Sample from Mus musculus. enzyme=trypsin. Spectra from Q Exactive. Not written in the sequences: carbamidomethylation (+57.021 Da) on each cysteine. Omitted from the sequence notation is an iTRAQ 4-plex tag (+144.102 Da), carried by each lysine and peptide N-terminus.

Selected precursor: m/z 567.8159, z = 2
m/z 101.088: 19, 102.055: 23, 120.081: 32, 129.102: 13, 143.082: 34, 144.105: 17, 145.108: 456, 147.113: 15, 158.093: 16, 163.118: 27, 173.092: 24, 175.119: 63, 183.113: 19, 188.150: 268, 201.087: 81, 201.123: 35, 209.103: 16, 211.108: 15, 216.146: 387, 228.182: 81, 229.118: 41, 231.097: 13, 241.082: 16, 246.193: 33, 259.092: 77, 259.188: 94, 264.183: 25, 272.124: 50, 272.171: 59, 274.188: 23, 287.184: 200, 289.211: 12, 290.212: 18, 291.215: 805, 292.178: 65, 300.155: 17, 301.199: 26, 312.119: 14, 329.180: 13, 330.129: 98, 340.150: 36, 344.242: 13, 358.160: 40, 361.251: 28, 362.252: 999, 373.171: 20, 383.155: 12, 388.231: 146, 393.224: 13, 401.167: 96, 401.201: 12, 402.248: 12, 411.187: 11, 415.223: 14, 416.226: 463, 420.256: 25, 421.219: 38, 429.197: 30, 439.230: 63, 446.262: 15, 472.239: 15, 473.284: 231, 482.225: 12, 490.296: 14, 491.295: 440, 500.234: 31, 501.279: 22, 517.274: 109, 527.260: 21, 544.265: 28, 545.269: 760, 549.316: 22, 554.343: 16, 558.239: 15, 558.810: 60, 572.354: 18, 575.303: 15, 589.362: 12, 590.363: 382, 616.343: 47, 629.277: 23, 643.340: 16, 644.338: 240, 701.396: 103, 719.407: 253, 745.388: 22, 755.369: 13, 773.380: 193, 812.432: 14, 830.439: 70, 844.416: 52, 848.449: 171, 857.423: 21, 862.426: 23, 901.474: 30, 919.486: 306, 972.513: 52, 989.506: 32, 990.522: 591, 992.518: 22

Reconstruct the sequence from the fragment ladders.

The precursor at m/z 567.8159 with charge 2+ has a neutral mass of 1133.617 Da.

We read the y series from the C-terminus, starting from water plus a proton (19.018):
y1 291.215: +272.197 = K(+144.10)
y2 362.252: +71.037 = A
y3 491.295: +129.043 = E
y4 590.363: +99.068 = V
y5 719.407: +129.044 = E
y6 848.449: +129.042 = E
y7 919.486: +71.037 = A
From: last y ion; to: whole peptide (MH+); difference: 215.14 = A with the terminal +144.10

From a start of one proton (1.007), the b ions read from the N-terminal end:
b1 216.146: +215.139 = A with the terminal +144.10
b2 287.184: +71.038 = A
b3 416.226: +129.042 = E
b4 545.269: +129.043 = E
b5 644.338: +99.069 = V
b6 773.380: +129.042 = E
b7 844.416: +71.036 = A
From the final b ion to the full peptide (MH+, water subtracted): 272.20 = K(+144.10)

The matched peptide reads AAEEVEAK and has a calculated mass of 1133.617 Da.

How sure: 99%
Peak annotations: 102.055 = imm. E | 145.108 = whole tag | 173.092 = int(AE-CO) | 188.150 = a1 | 201.087 = int(AE) | 201.123 = int(EV-CO) | 211.108 = int(EV-H2O) | 216.146 = b1 | 229.118 = int(EV) | 231.097 = int(EE-CO) | 241.082 = int(EE-H2O) | 259.092 = int(EE) | 259.188 = a2 | 274.188 = y1-NH3 | 287.184 = b2 | 291.215 = y1 | 300.155 = int(VEA) | 312.119 = int(AEE-H2O) | 330.129 = int(AEE) | 340.150 = int(EEV-H2O) | 344.242 = y2-H2O | 358.160 = int(EEV) | 362.252 = y2 | 388.231 = a3 | 416.226 = b3 | 429.197 = int(AEEV) | 473.284 = y3-H2O | 491.295 = y3 | 517.274 = a4 | 527.260 = b4-H2O | 545.269 = b4 | 558.810 = parent-H2O^2+ | 572.354 = y4-H2O | 590.363 = y4 | 616.343 = a5 | 644.338 = b5 | 701.396 = y5-H2O | 719.407 = y5 | 745.388 = a6 | 755.369 = b6-H2O | 773.380 = b6 | 830.439 = y6-H2O | 844.416 = b7 | 848.449 = y6 | 901.474 = y7-H2O | 919.486 = y7